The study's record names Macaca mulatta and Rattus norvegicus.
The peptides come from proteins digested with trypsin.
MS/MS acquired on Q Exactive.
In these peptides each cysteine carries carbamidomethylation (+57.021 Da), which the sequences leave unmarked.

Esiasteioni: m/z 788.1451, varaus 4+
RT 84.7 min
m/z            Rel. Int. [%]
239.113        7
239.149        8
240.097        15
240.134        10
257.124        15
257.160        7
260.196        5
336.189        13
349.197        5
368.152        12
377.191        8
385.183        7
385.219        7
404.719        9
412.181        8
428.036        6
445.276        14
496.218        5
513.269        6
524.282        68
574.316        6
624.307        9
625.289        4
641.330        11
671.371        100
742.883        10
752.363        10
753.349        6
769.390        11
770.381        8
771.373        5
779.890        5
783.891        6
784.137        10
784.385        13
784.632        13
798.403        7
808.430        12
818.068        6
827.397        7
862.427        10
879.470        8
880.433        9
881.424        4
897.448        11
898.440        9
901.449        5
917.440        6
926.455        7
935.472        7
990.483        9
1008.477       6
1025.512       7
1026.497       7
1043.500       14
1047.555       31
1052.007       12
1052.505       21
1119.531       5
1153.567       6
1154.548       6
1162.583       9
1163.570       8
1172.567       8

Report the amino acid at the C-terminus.
Lysine (K).

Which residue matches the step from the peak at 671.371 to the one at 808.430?
The spacing comes out at 137.059. That corresponds to histidine (H), residue mass 137.059.

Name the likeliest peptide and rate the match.
KQQQQQQQQQQQQGHKDPAAHPEGQLK
Estimated probability: 99%

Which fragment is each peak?
mz,ion
260.196,y2
445.276,y4
574.316,y5
671.371,y6
336.189,y6(2+)
808.430,y7
404.719,y7(2+)
879.470,y8
1047.555,y10
524.282,y10(2+)
1162.583,y11
742.883,y14(2+)
257.160,b2
385.219,b3
641.330,b5
769.390,b6
897.448,b7
1025.512,b8
1153.567,b9
1052.007,b17(2+)
798.403,y15-17(2+)
926.455,y17-17(2+)
990.483,y18-17(2+)
239.149,b2-18
240.134,b2-17
624.307,b5-17
752.363,b6-17
880.433,b7-17
1008.477,b8-17
1043.500,b17-17(2+)
783.891,prec-17(4+)
257.124,int QQ
377.191,int PAAH
385.183,int QQQ
412.181,int PEGQ
784.137,prec-17(4+) 13C
784.385,prec-17(4+) 13C2
784.632,prec-17(4+) 13C3
1052.505,b17(2+) 13C

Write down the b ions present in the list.
b2, b3, b5, b6, b7, b8, b9 and b17.

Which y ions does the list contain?
y2, y4, y5, y6, y7, y8, y10, y11 and y14.